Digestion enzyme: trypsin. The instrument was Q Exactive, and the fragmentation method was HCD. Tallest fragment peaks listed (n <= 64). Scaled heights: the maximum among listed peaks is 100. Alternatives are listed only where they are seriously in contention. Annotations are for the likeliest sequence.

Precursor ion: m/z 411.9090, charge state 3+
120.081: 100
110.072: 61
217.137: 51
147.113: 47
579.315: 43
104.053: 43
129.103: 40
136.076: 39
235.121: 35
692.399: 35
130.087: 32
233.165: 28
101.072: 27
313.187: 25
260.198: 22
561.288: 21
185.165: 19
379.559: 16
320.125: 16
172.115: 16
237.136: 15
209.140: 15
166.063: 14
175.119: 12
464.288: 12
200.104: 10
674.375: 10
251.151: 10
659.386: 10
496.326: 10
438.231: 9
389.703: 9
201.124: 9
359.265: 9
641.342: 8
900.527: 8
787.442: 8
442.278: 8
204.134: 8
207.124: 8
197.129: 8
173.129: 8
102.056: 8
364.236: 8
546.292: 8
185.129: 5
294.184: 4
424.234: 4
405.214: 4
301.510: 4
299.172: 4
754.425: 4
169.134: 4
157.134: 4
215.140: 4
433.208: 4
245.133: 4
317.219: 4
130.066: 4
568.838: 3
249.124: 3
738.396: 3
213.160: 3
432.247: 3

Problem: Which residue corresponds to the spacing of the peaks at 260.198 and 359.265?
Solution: The observed gap, 99.067, agrees with the residue mass of valine (V), 99.068.

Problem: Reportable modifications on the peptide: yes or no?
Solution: The answer is no.

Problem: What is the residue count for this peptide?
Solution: 10 amino acid residues.

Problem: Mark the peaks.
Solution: immonium H (110.072); y1 (147.113); y1-H2O (129.103); immonium Y (136.076); b2 (235.121); y1-NH3 (130.087); immonium Q (101.072); y2 (260.198); y9+++ (379.559); y5 (659.386); y4 (496.326); b7++ (438.231); y3 (359.265); y7 (900.527); y6 (787.442); a2 (207.124); int(LQY) (405.214); y9++ (568.838); b6 (738.396)

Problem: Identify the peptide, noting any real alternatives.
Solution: PHVLQYHVLK (99%)